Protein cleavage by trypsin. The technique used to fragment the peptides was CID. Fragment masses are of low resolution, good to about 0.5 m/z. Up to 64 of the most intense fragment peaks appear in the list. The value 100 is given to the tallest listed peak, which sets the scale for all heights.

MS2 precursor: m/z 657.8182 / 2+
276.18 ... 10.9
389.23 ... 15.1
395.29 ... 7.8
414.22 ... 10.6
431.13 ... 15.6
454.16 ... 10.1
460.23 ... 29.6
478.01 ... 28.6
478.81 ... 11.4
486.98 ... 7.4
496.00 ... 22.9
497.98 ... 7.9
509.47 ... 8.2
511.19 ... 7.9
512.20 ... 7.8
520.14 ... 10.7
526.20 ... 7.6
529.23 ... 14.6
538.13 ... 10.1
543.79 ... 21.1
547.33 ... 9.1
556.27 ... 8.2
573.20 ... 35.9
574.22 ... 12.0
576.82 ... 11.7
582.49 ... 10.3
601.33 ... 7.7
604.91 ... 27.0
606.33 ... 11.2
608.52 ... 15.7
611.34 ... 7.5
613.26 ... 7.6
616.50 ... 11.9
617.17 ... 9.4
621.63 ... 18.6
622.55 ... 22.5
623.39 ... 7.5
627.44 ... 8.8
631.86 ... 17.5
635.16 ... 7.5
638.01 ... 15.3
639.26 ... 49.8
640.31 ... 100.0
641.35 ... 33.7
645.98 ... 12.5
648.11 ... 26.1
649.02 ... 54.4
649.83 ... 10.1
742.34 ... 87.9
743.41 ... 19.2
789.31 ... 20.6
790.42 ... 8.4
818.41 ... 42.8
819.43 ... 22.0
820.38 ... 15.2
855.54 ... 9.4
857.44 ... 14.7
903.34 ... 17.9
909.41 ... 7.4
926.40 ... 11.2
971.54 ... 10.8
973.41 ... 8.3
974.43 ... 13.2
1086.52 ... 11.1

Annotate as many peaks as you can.
276.18 (y2 +TR), 389.23 (y3 +L), 460.23 (y4 +A), 742.34 (y7 +PNA), 857.44 (y8 +D), 971.54 (y9 +N), 1086.52 (y10 +D), 543.79 (y10++), 601.33 (y11++ +D), 573.20 (b5), 926.40 (b9), 556.27 (b5-NH3), 909.41 (b9-NH3), 649.02 (precursor-H2O++), 574.22 (b5 iso1), 743.41 (y7 iso1)

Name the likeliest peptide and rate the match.
1) IDDNDPNAALTR [confident]

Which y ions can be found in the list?
y2, y3, y4, y7, y8, y9, y10 and y11.

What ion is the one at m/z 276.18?
That peak, m/z 276.18, is y2: the last 2 residues (TR), charge 1+.

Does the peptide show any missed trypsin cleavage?
The peptide contains none.

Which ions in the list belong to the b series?
b5 and b9.